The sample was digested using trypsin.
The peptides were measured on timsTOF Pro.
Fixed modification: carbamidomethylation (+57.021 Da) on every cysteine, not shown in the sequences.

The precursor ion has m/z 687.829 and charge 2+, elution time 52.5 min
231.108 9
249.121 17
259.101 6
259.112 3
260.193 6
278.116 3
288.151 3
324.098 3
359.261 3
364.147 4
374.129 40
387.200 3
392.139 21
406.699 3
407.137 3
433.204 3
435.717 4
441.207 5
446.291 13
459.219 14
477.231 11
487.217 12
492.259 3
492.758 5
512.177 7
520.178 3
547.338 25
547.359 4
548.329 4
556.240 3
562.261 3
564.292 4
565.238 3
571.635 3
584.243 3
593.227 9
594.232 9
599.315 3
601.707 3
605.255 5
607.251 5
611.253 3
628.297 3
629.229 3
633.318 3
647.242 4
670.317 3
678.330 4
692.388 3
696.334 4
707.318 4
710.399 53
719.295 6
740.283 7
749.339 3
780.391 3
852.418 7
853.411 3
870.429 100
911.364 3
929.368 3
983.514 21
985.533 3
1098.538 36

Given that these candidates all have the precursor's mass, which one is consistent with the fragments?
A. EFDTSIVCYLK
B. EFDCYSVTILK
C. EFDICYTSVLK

Answer: C
Matching the b and y ions to the spectrum gives 5 for A, 5 for B and 11 for C.

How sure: very high, 99%
Marked peaks:
249.12 → a2
259.10 → b2-H2O
260.19 → y2
288.15 → internal-TSV
324.10 → internal-CY
359.26 → y3
364.15 → a3
374.13 → b3-H2O
392.14 → b3
435.72 → y7 2+
446.29 → y4
487.22 → b4-H2O
492.26 → y8 2+
512.18 → internal-CYTS
547.34 → y5
647.24 → b5-H2O
692.39 → y6-H2O
710.40 → y6
852.42 → y7-H2O
870.43 → y7
983.51 → y8
1098.54 → y9